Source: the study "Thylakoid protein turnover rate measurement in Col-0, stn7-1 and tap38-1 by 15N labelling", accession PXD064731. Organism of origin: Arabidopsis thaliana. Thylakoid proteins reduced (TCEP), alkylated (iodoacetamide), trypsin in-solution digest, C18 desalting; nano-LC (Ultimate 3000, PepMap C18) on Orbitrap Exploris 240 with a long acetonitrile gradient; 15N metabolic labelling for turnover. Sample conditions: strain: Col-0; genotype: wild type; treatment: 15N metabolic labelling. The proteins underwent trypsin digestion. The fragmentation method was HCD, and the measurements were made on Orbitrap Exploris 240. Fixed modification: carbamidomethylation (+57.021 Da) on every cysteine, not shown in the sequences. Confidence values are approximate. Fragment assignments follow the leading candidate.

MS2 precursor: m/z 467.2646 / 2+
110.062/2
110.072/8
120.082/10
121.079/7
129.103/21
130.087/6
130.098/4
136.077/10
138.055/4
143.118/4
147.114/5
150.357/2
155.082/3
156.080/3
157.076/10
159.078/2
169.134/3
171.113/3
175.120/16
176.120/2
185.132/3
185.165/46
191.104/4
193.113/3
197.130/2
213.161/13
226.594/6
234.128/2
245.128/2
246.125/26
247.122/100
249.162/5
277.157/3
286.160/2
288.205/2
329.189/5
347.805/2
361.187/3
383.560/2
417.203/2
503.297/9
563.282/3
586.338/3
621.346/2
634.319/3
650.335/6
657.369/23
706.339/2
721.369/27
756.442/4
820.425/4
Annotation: 175.120 (y1), 288.205 (y2), 503.297 (y4), 650.335 (y5), 721.369 (y6), 361.187 (y6(2+)), 213.161 (b2), 657.369 (y6-CH4SO), 329.189 (y6-CH4SO(2+)), 756.442 (y7-CH4SO), 185.165 (a2)
Assignment: LVAM[+15.9949]SQLR - 0.99
Mods: oxidation on M4; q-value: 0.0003; Order taken from the database: L1-V2, S5-Q6